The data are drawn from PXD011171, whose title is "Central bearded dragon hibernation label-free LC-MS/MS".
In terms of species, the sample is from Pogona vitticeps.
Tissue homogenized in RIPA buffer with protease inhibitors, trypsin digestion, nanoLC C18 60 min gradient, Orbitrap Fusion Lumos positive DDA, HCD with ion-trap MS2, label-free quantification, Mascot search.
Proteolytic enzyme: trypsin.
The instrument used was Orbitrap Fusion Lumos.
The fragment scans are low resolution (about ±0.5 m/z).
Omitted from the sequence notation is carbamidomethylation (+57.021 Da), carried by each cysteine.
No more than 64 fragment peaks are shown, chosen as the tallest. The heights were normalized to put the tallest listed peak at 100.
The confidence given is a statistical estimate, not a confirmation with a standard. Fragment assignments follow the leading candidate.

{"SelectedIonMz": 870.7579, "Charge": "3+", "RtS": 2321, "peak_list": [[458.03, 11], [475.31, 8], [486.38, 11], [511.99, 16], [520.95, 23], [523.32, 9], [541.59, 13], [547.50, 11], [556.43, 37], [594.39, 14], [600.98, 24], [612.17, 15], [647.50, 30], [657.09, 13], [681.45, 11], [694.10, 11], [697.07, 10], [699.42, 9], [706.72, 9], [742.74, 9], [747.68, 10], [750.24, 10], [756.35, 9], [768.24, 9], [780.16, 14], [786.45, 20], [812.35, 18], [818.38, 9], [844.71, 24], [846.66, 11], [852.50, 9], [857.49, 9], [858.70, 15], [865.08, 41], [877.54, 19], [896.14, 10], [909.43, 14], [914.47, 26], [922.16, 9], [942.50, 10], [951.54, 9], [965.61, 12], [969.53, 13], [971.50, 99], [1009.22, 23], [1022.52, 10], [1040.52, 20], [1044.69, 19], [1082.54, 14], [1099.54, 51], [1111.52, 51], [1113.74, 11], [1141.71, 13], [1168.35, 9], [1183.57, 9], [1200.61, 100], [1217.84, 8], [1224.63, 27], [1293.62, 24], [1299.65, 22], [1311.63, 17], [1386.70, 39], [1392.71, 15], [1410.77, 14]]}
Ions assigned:
- 475.31: y4
- 699.42: y6 +SH
- 786.45: y7 +S
- 857.49: y8 +A
- 914.47: y9 +G
- 971.50: y10 +G
- 486.38: y10 2+
- 1099.54: y11 +Q
- 1200.61: y12 +T
- 600.98: y12 2+
- 1299.65: y13 +V
- 1386.70: y14 +S
- 694.10: y14 2+
- 922.16: y20 2+
- 965.61: y21 2+ +S
- 1009.22: y22 2+ +S
- 1044.69: y23 2+ +A
- 1141.71: y25 2+ +GH
- 523.32: b6
- 969.53: b12
- 1040.52: b13 +A
- 520.95: b13 2+
- 1111.52: b14 +A
- 556.43: b14 2+
- 1224.63: b15 +L
- 1311.63: b16 +S
- 1410.77: b17 +V
- 756.35: b18 2+ +T
- 877.54: b21 2+ +QGG
- 1168.35: b27 2+
- 1082.54: y11-NH3
- 1183.57: y12-NH3
- 1022.52: b13-H2O
- 1293.62: b16-H2O
- 647.50: b16-H2O 2+
- 1392.71: b17-H2O
- 594.39: b7 or y5-H2O
- 681.45: b8 or y6-H2O
- 697.07: b17-H2O 2+ or y23 3+
Peptide call: ASGLGHASSGGSAALSVTQGGASSHQATR
Posterior probability: 0.99
Theoretical neutral mass: 2609.2542 Da
Mass error: -0.9 ppm
Protein: TP53-binding protein 1 isoform X1 (TP53BP1, A0ABM5EWY4)
Organism: Pogona vitticeps
Neutral mass: 2609.252 Da
Order not fixed by the main ion series: A1-L4, G5-H6, G10-S12, S24-H25, Q26-A27, T28-R29